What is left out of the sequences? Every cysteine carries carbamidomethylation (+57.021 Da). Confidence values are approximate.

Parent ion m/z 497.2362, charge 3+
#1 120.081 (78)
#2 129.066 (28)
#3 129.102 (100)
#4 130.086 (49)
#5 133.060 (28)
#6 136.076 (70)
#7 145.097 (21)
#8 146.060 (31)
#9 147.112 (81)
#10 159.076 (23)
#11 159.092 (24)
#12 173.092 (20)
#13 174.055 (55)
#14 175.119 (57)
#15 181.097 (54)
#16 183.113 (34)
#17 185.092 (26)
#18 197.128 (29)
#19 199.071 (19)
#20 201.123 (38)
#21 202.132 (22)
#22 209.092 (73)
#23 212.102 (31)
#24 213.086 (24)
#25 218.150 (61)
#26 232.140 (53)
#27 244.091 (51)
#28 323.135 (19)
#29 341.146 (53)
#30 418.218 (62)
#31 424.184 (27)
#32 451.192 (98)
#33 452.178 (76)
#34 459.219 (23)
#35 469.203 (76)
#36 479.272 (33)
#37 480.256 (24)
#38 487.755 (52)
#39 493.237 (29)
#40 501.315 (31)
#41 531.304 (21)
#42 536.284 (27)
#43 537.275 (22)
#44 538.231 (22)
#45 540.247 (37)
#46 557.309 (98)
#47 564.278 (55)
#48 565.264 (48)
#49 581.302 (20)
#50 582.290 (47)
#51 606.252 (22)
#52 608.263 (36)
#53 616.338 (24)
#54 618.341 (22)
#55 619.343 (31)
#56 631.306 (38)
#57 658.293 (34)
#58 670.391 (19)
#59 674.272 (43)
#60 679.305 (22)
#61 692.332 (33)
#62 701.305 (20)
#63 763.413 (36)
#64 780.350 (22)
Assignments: 129.102 = y1-H2O, 451.192 = b4-H2O, 147.112 = y1, 452.178 = b4-NH3, 469.203 = b4, 209.092 = b2-NH3, 218.150 = y2, 564.278 = b5-H2O, 341.146 = b3, 244.091 = int(ADG), 130.086 = y1-NH3, 565.264 = b5-NH3, 582.290 = b5, 201.123 = y2-NH3, 608.263 = y5, 692.332 = b6-H2O, 493.237 = y4, 159.092 = imm W, 679.305 = y6, 780.350 = y7, 323.135 = b3-H2O
Shortlist:
1) QPDQLQTADGW[+31.9898]AK | 0.90
Modifications: dioxidation on W11 | Calculated monoisotopic mass: 1488.6845 Da | Precursor error: +1.5 ppm | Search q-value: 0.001 | Observed mass: 1488.687 Da | Order taken from the database: Q1-D3, G10-W11

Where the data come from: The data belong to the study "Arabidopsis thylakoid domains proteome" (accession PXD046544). Sample species: Arabidopsis thaliana. Sample details: strain: Col-0; genotype: wild type; material: thylakoid stroma lamellae fraction. Digestion of the proteins employed trypsin. Precursors were fragmented using HCD; instrument: Q Exactive.